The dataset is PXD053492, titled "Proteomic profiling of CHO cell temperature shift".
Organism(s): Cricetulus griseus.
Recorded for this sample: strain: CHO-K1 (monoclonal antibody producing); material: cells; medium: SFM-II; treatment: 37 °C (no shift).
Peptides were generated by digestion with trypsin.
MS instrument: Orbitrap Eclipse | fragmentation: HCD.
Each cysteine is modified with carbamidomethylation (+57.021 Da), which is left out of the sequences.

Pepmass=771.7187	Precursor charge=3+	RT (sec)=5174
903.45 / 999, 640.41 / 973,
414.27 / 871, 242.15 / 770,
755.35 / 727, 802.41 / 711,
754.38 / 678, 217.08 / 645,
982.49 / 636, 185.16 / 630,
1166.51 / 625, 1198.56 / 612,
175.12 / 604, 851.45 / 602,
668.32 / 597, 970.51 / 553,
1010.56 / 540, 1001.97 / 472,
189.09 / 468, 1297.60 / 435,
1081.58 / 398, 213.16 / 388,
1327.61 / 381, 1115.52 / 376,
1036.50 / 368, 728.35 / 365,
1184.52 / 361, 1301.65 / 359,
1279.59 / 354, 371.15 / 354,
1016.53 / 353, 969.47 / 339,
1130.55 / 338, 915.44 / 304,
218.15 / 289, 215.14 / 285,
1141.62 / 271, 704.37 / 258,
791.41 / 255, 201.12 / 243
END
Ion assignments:
185.16 → a2
201.12 → y2-NH3
213.16 → b2
218.15 → y2
414.27 → y4
728.35 → y7-NH3
802.41 → y8
903.45 → y9
1016.53 → y10
1166.51 → b11-H2O
1184.52 → b11
1279.59 → b12-H2O
1297.60 → b12
Potential peptides:
#1 VIEGHSMVDESLITGEAMPVAK: 90%
PTMs: none
Chemical formula: C99H165N25O34S2
Precursor mass error: -2.1 ppm
Bonds covered: 7 of 21
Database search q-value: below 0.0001
Neutral mass: 2312.134 Da
Residues whose order the peaks leave open: V1-I2, E3-S11, G15-M18, P19-V20, A21-K22